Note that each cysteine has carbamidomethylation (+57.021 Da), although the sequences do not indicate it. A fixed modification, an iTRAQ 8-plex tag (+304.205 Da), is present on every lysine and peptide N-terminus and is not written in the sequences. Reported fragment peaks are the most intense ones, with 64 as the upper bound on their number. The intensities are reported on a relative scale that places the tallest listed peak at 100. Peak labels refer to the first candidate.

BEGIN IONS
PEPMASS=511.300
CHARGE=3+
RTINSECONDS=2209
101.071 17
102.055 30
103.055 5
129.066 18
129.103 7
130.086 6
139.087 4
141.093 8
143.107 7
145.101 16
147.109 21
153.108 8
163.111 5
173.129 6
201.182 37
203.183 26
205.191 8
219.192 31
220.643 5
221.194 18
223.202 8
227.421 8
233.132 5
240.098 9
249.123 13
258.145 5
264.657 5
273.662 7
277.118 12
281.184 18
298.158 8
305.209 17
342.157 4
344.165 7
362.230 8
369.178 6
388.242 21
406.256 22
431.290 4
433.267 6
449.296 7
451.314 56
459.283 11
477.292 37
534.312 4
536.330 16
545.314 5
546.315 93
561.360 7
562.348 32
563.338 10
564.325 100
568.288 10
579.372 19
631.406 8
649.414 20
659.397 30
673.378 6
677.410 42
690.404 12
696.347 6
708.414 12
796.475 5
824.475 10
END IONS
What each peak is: 451.314: y1 +K | 579.372: y2 +Q | 708.414: y3 +E | 406.256: b1 +T | 477.292: b2 +A | 564.325: b3 +S | 677.410: b4 +L | 824.475: b5 +F | 561.360: y2-H2O | 562.348: y2-NH3 | 690.404: y3-H2O | 459.283: b2-H2O | 546.315: b3-H2O | 659.397: b4-H2O | 449.296: a2 | 536.330: a3 | 649.414: a4 | 796.475: a5 | 249.123: internal FE-CO | 277.118: internal FE | 101.071: imm(Q) | 102.055: imm(E) | 305.209: tag ion
Likeliest peptide: TASLFEQK, probability 0.99
Modified residues: only the fixed ones; Bond coverage: 7 of 7; Residues whose order the peaks leave open: none

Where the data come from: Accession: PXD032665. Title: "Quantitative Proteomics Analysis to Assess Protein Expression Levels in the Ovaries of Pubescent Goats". Taxon: Capra hircus. Experimental condition: strain: Anhui white goat; material: ovary; itraq mix: prepubertal and pubertal ovaries. Digestion of the proteins employed trypsin. Analysis was carried out on Q Exactive HF.